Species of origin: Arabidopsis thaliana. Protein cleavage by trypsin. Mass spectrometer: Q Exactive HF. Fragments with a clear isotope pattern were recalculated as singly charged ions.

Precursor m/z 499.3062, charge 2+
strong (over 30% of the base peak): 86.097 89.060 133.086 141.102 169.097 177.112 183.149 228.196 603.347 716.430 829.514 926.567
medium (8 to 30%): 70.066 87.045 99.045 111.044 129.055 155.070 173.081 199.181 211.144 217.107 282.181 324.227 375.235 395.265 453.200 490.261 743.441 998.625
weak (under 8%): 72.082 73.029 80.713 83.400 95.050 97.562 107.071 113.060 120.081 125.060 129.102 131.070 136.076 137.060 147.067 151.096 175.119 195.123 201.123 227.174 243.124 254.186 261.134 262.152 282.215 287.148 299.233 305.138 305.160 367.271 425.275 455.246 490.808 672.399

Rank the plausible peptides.
APIIIDLSR
Reliability: almost certain, 99%
Other possibilities: none close

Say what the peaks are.
70.066 imm. P, 86.097 imm. L/I, 141.102 a2, 169.097 b2, 175.119 y1, 183.149 internal-PI-28, 199.181 internal-II-28, 201.123 internal-LS, 211.144 internal-PI, 227.174 internal-II, 254.186 a3, 262.152 y2, 282.181 b3, 324.227 internal-PII, 367.271 a4, 375.235 y3, 395.265 b4, 490.261 y4, 603.347 y5, 716.430 y6, 829.514 y7, 926.567 y8

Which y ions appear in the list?
y1, y2, y3, y4, y5, y6, y7 and y8.